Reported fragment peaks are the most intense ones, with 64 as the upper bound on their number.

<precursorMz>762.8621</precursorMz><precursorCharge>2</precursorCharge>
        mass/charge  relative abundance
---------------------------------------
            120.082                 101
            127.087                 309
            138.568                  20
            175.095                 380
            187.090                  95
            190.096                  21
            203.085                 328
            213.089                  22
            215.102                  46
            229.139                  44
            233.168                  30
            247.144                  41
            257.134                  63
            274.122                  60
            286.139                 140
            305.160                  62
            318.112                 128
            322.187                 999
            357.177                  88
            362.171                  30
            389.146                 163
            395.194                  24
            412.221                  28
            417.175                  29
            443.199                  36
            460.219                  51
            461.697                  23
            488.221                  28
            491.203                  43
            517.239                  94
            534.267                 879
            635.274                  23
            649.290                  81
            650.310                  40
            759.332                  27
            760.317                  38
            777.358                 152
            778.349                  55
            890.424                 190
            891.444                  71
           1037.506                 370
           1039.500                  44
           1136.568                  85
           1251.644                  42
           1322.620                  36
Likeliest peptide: AMADVFLQDPDFR (secure, 99%)
PTMs: none; Calculated mass: 1523.7079 Da; Error: +1.2 ppm; Bond coverage: 9 of 12; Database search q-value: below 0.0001; Measured neutral mass: 1523.710 Da
Matched peaks: 322.187 is y2 +FR, 534.267 is y4 +PD, 649.290 is y5 +D, 777.358 is y6 +Q, 890.424 is y7 +L, 1037.506 is y8 +F, 1136.568 is y9 +V, 1322.620 is y11 +AD, 203.085 is b2 +AM, 274.122 is b3 +A, 389.146 is b4 +D, 488.221 is b5 +V, 635.274 is b6 +F, 305.160 is y2-NH3, 517.239 is y4-NH3, 759.332 is y6-H2O, 760.317 is y6-NH3, 460.219 is a5, 215.102 is DV internal, 247.144 is VF internal, 286.139 is ADV internal, 318.112 is MAD internal, 357.177 is LQD internal, 362.171 is DVF internal, 120.082 is immonium F

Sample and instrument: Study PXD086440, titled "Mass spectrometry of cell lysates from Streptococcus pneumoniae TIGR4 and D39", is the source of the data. Species listed for the study: Streptococcus pneumoniae TIGR4 and Streptococcus pneumoniae D39. Proteins were proteolysed with trypsin. Acquisition instrument: Q Exactive HF.